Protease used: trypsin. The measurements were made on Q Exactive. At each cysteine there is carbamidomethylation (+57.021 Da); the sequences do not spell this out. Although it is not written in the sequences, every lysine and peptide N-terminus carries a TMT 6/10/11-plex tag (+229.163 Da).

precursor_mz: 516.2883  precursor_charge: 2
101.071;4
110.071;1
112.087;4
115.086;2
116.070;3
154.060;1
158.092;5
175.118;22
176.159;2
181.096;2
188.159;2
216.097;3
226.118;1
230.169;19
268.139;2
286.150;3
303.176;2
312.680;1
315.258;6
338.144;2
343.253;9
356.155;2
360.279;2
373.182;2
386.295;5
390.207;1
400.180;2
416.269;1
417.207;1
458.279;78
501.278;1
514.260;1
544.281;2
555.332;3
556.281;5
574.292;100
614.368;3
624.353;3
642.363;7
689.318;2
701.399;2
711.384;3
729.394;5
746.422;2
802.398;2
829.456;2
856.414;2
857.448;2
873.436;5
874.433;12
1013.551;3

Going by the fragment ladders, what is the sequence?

Precursor m/z = 516.2883, charge = 2+, neutral mass = 1030.562 Da.

y series (read from the C-terminus; start 19.018, water plus a proton):
y1 175.118: +156.100 = R
y2 303.176: +128.058 = Q
y3 390.207: +87.031 = S
y5 574.292: +184.085 = a gap that could be P + S
y6 689.318: +115.026 = D
Between the last y ion and the whole peptide (MH+): 342.25 = L/I with the terminal +229.16

Here is the b series, read from the N-terminus and starting from a proton (1.007):
b1 343.253: +342.246 = L/I with the terminal +229.16
b2 458.279: +115.026 = D
b3 555.332: +97.053 = P
b4 642.363: +87.031 = S
b5 729.394: +87.031 = S
b6 857.448: +128.054 = Q
The gap from the last b ion to the whole peptide (MH+, less water) is 156.11, which corresponds to R

Match: LDPSSQR, calculated mass 1030.561 Da. These steps cannot tell L from I.

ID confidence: confident, 99%
Assignments: 101.071 (immonium Q); 112.087 (immonium R-17); 158.092 (y1-17); 175.118 (y1); 216.097 (int SQ); 230.169 (tag ion); 286.150 (y2-17); 303.176 (y2); 315.258 (a1); 343.253 (b1); 373.182 (y3-17); 390.207 (y3); 400.180 (int PSSQ); 458.279 (b2); 555.332 (b3); 556.281 (y5-18); 574.292 (y5); 614.368 (a4); 624.353 (b4-18); 642.363 (b4); 689.318 (y6); 701.399 (a5); 711.384 (b5-18); 729.394 (b5); 829.456 (a6); 857.448 (b6)